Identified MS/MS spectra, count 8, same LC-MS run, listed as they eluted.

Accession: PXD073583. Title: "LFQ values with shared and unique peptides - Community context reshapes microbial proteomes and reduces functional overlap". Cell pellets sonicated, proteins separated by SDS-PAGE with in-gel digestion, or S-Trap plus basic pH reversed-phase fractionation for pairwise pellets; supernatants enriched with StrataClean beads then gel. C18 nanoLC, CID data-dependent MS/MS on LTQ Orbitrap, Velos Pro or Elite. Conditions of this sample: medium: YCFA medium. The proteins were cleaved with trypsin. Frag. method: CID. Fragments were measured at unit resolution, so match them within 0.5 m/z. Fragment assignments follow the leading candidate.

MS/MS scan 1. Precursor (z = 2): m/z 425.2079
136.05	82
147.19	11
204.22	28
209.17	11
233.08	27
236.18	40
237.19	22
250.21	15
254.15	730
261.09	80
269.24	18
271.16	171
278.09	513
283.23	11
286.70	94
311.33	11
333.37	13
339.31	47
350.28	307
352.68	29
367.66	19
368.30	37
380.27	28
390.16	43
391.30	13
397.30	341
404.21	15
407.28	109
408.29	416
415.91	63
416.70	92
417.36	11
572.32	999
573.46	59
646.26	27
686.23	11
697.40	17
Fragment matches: y2+ at 204.22 | y6+ at 572.32 | y6++ at 286.70 | b2+ at 278.09 | b6+ at 646.26 | b2-NH3+ at 261.09 | y6+ iso1 at 573.46
First choice: YNPAAEGK (99%)
Precursor mass error: -1.9 ppm
Share of listed intensity explained: 39%
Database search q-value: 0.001
Protein's organism: Butyrivibrio fibrisolvens

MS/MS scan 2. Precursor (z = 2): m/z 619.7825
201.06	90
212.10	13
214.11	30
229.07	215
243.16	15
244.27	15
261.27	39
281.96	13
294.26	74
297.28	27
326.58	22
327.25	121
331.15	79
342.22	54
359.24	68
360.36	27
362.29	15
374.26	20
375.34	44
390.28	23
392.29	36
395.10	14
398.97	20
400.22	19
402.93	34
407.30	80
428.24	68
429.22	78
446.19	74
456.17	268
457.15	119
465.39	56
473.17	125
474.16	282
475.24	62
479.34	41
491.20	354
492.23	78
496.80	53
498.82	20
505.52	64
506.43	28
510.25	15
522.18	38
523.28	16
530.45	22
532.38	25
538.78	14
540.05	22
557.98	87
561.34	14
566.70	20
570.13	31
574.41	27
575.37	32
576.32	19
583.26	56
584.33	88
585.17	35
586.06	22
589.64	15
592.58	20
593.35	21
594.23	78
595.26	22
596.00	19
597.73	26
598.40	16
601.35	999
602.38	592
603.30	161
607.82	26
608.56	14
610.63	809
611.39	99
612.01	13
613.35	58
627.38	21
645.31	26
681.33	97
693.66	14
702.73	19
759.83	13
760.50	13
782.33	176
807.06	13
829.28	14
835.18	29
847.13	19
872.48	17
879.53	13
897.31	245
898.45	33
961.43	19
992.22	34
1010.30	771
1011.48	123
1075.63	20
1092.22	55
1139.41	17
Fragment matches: y3+ at 392.29 | y5+ at 594.23 | y6+ at 681.33 | y7+ at 782.33 | y8+ at 897.31 | y9+ at 1010.30 | b2+ at 229.07 | b3+ at 342.22 | b4+ at 457.15 | b6+ at 645.31 | a2+ at 201.06 | a4+ at 429.22 | precursor-H2O++ at 610.63 | y5+ iso1 at 595.26 | y8+ iso1 at 898.45 | y9+ iso1 at 1011.48
First choice: VELDTSDSNMK (99%)
Precursor mass error: +0.7 ppm
Share of listed intensity explained: 36%
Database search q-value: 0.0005
Protein's organism: Butyrivibrio fibrisolvens

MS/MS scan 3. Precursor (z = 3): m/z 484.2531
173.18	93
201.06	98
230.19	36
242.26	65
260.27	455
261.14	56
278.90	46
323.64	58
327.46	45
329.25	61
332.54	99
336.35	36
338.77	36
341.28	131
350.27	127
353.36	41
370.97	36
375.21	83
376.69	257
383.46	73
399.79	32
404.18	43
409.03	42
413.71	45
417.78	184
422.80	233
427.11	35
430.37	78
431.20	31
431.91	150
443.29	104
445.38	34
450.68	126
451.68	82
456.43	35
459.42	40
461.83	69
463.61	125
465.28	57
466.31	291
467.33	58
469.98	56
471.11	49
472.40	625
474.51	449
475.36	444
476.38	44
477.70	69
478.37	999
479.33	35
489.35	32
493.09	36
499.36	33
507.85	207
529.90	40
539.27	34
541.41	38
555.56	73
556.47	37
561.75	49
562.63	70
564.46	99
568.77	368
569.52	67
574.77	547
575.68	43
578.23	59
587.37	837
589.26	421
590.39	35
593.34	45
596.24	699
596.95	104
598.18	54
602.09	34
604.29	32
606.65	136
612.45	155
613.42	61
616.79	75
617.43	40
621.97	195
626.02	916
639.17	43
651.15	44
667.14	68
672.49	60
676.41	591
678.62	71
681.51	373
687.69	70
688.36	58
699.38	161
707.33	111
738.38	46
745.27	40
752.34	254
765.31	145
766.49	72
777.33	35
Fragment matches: y2+ at 260.27 | y3+ at 375.21 | y4+ at 474.51 | y5+ at 589.26 | y6+ at 752.34 | y6++ at 376.69 | y11++ at 626.02 | y11+++ at 417.78 | y12++ at 676.41 | b2+ at 201.06 | b3+ at 329.25 | b5+ at 541.41 | b7+ at 699.38 | b7++ at 350.27 | b8++ at 431.91 | b11++ at 596.24 | b7-H2O++ at 341.28 | b8-H2O++ at 422.80 | b11-H2O++ at 587.37 | a2+ at 173.18 | precursor-H2O+++ at 478.37 | y5+ iso1 at 590.39
First choice: VTKPDGTYDVDLK (99%)
Precursor mass error: +1.6 ppm
Share of listed intensity explained: 50%
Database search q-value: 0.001
Protein's organism: Butyrivibrio fibrisolvens

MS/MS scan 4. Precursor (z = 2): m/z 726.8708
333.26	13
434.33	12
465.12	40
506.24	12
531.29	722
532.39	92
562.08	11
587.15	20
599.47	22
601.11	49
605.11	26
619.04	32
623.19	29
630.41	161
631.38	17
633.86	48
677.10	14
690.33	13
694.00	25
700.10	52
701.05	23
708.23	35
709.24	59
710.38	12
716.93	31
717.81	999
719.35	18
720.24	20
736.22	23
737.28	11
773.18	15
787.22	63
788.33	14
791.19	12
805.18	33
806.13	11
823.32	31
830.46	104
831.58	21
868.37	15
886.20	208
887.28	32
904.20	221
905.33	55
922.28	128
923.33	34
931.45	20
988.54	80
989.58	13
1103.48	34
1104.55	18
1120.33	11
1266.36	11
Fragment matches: y5+ at 531.29 | y6+ at 630.41 | y8+ at 830.46 | y10+ at 988.54 | y11+ at 1103.48 | y12++ at 633.86 | b4+ at 465.12 | b6+ at 623.19 | b7+ at 736.22 | b8+ at 823.32 | b9+ at 922.28 | b6-H2O+ at 605.11 | b8-H2O+ at 805.18 | a7+ at 708.23 | precursor-H2O++ at 717.81 | y5+ iso1 at 532.39 | y6+ iso1 at 631.38 | b7+ iso1 at 737.28 | b8-H2O+ iso1 at 806.13 | y8+ iso1 at 831.58 | b9+ iso1 at 923.33 | y10+ iso1 at 989.58 | y11+ iso1 at 1104.55
First choice: VSYDGTISVPTGTR (99%)
Precursor mass error: +1.0 ppm
Share of listed intensity explained: 71%
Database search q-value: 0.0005
Protein's organism: Butyrivibrio fibrisolvens

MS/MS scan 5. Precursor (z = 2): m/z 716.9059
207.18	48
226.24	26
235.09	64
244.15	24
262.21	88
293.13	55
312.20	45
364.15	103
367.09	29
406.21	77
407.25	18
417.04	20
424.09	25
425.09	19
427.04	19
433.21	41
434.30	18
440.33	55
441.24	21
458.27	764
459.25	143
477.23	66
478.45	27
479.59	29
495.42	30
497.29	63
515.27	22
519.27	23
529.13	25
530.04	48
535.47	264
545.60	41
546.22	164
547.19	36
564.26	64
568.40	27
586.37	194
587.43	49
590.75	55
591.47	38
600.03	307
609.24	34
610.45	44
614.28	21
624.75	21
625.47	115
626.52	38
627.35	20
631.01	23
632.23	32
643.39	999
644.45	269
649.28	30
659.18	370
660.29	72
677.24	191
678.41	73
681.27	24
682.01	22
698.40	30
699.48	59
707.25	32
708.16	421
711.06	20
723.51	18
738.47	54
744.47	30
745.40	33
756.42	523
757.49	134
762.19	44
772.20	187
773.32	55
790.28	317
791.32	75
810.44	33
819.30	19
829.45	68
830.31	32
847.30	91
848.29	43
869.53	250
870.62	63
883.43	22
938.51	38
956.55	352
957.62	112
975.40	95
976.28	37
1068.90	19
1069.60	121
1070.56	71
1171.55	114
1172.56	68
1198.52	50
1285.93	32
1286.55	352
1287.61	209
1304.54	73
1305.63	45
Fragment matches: y2+ at 262.21 | y4+ at 458.27 | y5+ at 586.37 | y6+ at 643.39 | y7+ at 756.42 | y8+ at 869.53 | y9+ at 956.55 | y10+ at 1069.60 | y10++ at 535.47 | y11+ at 1198.52 | y11++ at 600.03 | b2+ at 235.09 | b3+ at 364.15 | b4+ at 477.23 | b5+ at 564.26 | b6+ at 677.24 | b7+ at 790.28 | b8+ at 847.30 | b9+ at 975.40 | b11+ at 1171.55 | b12+ at 1286.55 | y2-H2O+ at 244.15 | y5-H2O+ at 568.40 | y6-H2O+ at 625.47 | y7-H2O+ at 738.47 | y9-H2O+ at 938.51 | b5-H2O+ at 546.22 | b6-H2O+ at 659.18 | b7-H2O+ at 772.20 | b8-H2O+ at 829.45 | a2+ at 207.18 | precursor-H2O++ at 708.16 | b5-H2O+ iso1 at 547.19 | y5+ iso1 at 587.43 | y6-H2O+ iso1 at 626.52 | y6+ iso1 at 644.45 | b6-H2O+ iso1 at 660.29 | b6+ iso1 at 678.41 | y7+ iso1 at 757.49 | b7-H2O+ iso1 at 773.32 | b7+ iso1 at 791.32 | b8-H2O+ iso1 at 830.31 | b8+ iso1 at 848.29 | y8+ iso1 at 870.62 | y9+ iso1 at 957.62 | b9+ iso1 at 976.28 | y10+ iso1 at 1070.56 | b11+ iso1 at 1172.56 | b12+ iso1 at 1287.61
First choice: AYELSLLGKPVDK (99%)
Precursor mass error: -0.1 ppm
Share of listed intensity explained: 82%
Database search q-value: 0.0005
Protein's organism: Butyrivibrio fibrisolvens

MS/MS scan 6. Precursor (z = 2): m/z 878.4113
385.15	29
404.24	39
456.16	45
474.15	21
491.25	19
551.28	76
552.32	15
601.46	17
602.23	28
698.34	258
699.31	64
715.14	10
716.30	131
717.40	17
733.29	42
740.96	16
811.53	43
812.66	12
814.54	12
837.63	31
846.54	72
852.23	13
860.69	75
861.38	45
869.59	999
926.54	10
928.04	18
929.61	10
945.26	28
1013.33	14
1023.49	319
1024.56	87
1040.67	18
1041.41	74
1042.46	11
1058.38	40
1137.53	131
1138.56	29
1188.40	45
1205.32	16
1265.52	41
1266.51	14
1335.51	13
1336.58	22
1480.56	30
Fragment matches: y3+ at 404.24 | y4+ at 551.28 | y5+ at 698.34 | y6+ at 811.53 | y8+ at 1023.49 | y9+ at 1137.53 | y10+ at 1265.52 | y11+ at 1336.58 | b7+ at 733.29 | b9+ at 945.26 | b10+ at 1058.38 | b13+ at 1480.56 | b5-NH3+ at 474.15 | b6-NH3+ at 602.23 | b7-NH3+ at 716.30 | b10-NH3+ at 1041.41 | b11-NH3+ at 1188.40 | b12-NH3+ at 1335.51 | precursor-H2O++ at 869.59 | y4+ iso1 at 552.32 | y5+ iso1 at 699.31 | b7-NH3+ iso1 at 717.40 | y6+ iso1 at 812.66 | y8+ iso1 at 1024.56 | b10-NH3+ iso1 at 1042.46 | y9+ iso1 at 1138.56 | y10+ iso1 at 1266.51
First choice: QM[Oxidation]GSAQNPDIFFQTR (99%)
Precursor mass error: +2.0 ppm
Share of listed intensity explained: 85%
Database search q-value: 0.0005
Protein's organism: Butyrivibrio fibrisolvens

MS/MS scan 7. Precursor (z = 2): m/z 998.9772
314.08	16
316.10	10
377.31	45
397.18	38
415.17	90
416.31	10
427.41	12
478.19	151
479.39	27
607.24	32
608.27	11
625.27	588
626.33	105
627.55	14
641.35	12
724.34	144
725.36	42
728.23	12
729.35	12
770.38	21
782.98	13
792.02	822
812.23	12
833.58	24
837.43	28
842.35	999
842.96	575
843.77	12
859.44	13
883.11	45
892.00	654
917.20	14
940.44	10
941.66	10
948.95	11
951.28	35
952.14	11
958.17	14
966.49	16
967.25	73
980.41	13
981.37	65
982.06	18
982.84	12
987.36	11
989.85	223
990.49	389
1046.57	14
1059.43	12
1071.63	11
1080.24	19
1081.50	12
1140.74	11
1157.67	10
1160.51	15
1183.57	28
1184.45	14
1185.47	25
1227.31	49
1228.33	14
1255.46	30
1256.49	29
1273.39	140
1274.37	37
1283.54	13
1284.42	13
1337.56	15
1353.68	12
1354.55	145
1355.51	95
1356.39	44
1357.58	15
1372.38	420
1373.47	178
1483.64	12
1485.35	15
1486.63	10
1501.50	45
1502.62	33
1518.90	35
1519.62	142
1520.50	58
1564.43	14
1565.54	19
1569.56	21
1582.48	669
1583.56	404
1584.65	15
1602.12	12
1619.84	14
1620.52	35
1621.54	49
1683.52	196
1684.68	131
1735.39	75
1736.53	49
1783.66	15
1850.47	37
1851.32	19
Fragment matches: y4+ at 478.19 | y5+ at 625.27 | y6+ at 724.34 | y7+ at 837.43 | y8+ at 951.28 | y10+ at 1227.31 | y13+ at 1582.48 | y13++ at 792.02 | y14+ at 1683.52 | y14++ at 842.35 | y15++ at 892.00 | b4+ at 415.17 | b7+ at 770.38 | b11+ at 1273.39 | b12+ at 1372.38 | b13+ at 1519.62 | b14+ at 1620.52 | b16+ at 1850.47 | y5-H2O+ at 607.24 | b4-H2O+ at 397.18 | b11-H2O+ at 1255.46 | b12-H2O+ at 1354.55 | b13-H2O+ at 1501.50 | precursor-H2O++ at 989.85 | b4+ iso1 at 416.31 | y5-H2O+ iso1 at 608.27 | y5+ iso1 at 626.33 | y6+ iso1 at 725.36 | y8+ iso1 at 952.14 | y10+ iso1 at 1228.33 | b11+ iso1 at 1274.37 | b12+ iso1 at 1373.47 | b13+ iso1 at 1520.50 | y13+ iso1 at 1583.56 | y14+ iso1 at 1684.68 | b16+ iso1 at 1851.32
First choice: TIVTPEEM[Oxidation]ENLVFTDDK (99%)
Precursor mass error: +2.6 ppm
Share of listed intensity explained: 75%
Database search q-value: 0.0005
Protein's organism: Butyrivibrio fibrisolvens

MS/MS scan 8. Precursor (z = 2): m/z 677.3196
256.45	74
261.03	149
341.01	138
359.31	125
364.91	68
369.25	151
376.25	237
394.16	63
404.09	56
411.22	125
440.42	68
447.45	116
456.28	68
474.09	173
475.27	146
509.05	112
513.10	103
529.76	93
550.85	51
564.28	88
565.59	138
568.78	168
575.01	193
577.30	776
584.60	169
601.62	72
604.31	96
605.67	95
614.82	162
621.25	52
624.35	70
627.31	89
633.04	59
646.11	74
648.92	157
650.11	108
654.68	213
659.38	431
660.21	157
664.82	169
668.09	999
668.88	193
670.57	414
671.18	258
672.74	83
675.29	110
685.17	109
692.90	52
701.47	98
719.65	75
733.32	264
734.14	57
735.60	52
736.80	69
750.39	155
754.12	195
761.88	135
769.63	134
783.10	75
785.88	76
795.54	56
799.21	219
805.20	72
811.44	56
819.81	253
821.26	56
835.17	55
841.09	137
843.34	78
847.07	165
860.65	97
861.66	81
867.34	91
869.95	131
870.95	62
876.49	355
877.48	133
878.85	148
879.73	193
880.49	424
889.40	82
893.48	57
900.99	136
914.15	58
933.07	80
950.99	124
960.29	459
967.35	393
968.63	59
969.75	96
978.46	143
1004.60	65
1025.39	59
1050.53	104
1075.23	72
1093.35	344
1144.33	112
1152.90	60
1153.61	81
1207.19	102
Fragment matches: y2+ at 261.03 | y3+ at 376.25 | y5+ at 604.31 | y6+ at 733.32 | y7+ at 880.49 | y8+ at 967.35 | y9+ at 1153.61 | y9++ at 577.30 | b4+ at 474.09 | b5+ at 621.25 | b6+ at 750.39 | b8+ at 978.46 | b9+ at 1093.35 | b3-H2O+ at 369.25 | b4-H2O+ at 456.28 | b8-H2O+ at 960.29 | precursor-H2O++ at 668.09 | y6+ iso1 at 734.14
First choice: LSWSFEEVDNK (99%)
Precursor mass error: -0.1 ppm
Share of listed intensity explained: 34%
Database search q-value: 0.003
Protein's organism: Butyrivibrio fibrisolvens